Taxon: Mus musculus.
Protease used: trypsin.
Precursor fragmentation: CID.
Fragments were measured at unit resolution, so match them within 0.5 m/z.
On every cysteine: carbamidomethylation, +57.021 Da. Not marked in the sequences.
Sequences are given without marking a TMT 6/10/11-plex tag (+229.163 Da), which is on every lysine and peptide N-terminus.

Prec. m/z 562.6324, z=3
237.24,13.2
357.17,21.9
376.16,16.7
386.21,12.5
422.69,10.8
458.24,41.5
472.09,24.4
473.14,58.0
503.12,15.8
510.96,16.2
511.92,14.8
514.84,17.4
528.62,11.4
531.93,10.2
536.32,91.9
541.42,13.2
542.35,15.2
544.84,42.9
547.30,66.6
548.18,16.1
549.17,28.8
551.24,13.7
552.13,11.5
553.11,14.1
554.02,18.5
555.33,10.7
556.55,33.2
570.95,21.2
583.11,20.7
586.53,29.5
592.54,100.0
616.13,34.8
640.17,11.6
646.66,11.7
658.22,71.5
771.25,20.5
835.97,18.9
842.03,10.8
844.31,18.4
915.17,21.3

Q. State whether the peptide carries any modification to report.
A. None to report.

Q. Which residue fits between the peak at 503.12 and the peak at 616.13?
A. Measured gap 113.01 versus residue mass 113.08: a match to leucine or isoleucine (L/I).

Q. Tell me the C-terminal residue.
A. Residue: arginine (R).

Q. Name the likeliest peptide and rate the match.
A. WSLPMALSVCHR
Chance of being right: 99%

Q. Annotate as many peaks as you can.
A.
386.21 y6 2+
458.24 b6 2+
472.09 y3
503.12 b2
514.84 b7 2+
549.17 b8-H2O 2+
553.11 y4-H2O
556.55 prec-H2O 3+
592.54 y10 2+
616.13 b3
640.17 y5-H2O
658.22 y5
771.25 y6
844.31 b5

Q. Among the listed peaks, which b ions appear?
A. b2, b3, b5, b6 and b7.

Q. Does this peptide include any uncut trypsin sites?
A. There are none.

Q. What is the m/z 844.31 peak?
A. Assignment for m/z 844.31: b5, i.e. the first 5 residues (WSLPM), charge 1+.

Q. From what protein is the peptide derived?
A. Succinate dehydrogenase cytochrome b560 subunit, mitochondrial (Sdhc, Q9CZB0), residues 61 to 72.